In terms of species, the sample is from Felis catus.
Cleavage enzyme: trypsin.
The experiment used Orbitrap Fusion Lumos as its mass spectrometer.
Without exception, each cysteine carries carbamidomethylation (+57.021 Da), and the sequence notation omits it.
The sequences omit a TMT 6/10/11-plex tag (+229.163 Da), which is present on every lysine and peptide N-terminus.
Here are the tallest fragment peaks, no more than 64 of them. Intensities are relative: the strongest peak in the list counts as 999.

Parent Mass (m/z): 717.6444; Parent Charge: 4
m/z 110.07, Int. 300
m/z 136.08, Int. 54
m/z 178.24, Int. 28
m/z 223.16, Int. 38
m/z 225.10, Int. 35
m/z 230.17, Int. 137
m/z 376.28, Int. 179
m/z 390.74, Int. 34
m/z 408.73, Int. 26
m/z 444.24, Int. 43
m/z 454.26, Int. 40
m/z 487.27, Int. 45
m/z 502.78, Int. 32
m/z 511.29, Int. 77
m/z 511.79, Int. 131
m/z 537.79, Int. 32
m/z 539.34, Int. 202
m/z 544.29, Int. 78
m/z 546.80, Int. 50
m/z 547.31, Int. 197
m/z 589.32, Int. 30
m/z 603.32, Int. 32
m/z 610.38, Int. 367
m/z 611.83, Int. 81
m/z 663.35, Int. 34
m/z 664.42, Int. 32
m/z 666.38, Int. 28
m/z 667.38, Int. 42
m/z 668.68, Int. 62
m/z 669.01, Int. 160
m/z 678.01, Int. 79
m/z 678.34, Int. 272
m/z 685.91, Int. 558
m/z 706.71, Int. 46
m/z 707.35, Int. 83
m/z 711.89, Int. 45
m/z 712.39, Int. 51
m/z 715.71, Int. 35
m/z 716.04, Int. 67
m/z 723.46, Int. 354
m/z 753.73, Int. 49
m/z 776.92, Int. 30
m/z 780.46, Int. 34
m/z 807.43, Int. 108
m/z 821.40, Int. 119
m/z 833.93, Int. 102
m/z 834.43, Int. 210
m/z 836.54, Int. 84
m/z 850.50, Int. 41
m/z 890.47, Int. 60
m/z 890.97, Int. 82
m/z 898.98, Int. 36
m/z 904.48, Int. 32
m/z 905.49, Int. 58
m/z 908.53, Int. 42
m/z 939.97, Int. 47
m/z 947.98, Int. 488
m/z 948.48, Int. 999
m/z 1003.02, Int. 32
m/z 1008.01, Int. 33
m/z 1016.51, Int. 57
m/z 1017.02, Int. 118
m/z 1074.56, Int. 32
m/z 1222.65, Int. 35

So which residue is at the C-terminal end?
Lysine, written K.

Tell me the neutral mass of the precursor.
Applying (m/z − 1.00728) × 4 yields 2866.548 Da.

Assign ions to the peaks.
y1	376.28
y2	539.34
y3	610.38
y4	723.46
y5	836.54
b2	487.27
b3	544.29
b4	707.35
b5	821.40
b8 2+	711.89
b10 2+	833.93
b11 2+	890.47
b12 2+	947.98
b13 2+	1016.51
b13 3+	678.01
b14 3+	715.71
b13-NH3 2+	1008.01
H immonium	110.07
Y immonium	136.08
cleaved tag	230.17
b8 2+ iso1	712.39
b14 3+ iso1	716.04
b11 2+ iso1	890.97
b12 2+ iso1	948.48
b13 2+ iso1	1017.02

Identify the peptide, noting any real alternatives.
EQGYNPFKEDLDHLLAYK
Confidence in the match: confident, 99%
Not ruled out: none found